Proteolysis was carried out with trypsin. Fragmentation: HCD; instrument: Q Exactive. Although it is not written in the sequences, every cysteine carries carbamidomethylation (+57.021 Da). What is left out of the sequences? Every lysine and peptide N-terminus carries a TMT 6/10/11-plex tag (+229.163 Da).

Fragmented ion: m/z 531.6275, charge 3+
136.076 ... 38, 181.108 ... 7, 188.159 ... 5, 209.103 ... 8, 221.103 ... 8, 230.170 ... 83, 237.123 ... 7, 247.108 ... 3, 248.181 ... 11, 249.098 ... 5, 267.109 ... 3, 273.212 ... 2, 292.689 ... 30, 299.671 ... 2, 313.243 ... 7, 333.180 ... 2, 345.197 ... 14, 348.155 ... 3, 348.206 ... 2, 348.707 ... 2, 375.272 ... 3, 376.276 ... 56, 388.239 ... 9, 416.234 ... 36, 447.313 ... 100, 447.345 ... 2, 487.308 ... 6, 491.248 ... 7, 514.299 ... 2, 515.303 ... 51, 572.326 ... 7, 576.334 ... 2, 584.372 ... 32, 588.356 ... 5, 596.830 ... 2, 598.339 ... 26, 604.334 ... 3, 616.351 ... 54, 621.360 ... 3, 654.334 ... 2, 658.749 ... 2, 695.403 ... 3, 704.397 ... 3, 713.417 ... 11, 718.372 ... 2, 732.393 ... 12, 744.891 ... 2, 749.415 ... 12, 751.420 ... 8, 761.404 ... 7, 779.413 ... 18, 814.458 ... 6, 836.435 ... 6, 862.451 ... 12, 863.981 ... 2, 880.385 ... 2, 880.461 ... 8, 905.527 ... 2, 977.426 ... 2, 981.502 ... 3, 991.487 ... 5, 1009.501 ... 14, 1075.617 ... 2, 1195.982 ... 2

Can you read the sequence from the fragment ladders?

A neutral mass of 1591.861 Da follows from the precursor at m/z 531.6275 with charge 3+.

y series, read from the C-terminus, starting from water plus a proton (19.018):
y1 376.276: +357.258 = K(+229.16)
y2 447.313: +71.037 = A
y3 584.372: +137.059 = H
y4 713.417: +129.045 = E
y5 814.458: +101.041 = T
From the final y ion to the whole peptide (MH+): 778.41 = residues left unassigned

Take a proton (1.007) as the start and read the b series from the N-terminus:
b1 345.197: +344.190 = D with the terminal +229.16
b2 416.234: +71.037 = A
b3 515.303: +99.069 = V
b4 616.351: +101.048 = T
b5 779.413: +163.062 = Y
b6 880.461: +101.048 = T
b7 1009.501: +129.040 = E
From: last b ion; to: whole peptide (MH+ - H2O); difference: 565.36 = residues left unassigned

The assignment is DAVTYTEHAK, and calculation gives its mass as 1591.861 Da.

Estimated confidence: near certain
Annotated peaks: 376.28: y1; 447.31: y2; 584.37: y3; 292.69: y3²⁺; 713.42: y4; 814.46: y5; 345.20: b1; 416.23: b2; 515.30: b3; 616.35: b4; 779.41: b5; 880.46: b6; 1009.50: b7; 695.40: y4-H2O; 348.21: y4-H2O²⁺; 598.34: b4-H2O; 761.40: b5-H2O; 862.45: b6-H2O; 991.49: b7-H2O; 388.24: a2; 487.31: a3; 588.36: a4; 751.42: a5; 181.11: internal-HA-CO; 209.10: internal-HA; 249.10: internal-EH-H2O; 267.11: internal-EH; 136.08: Imm-Y; 230.17: cleaved tag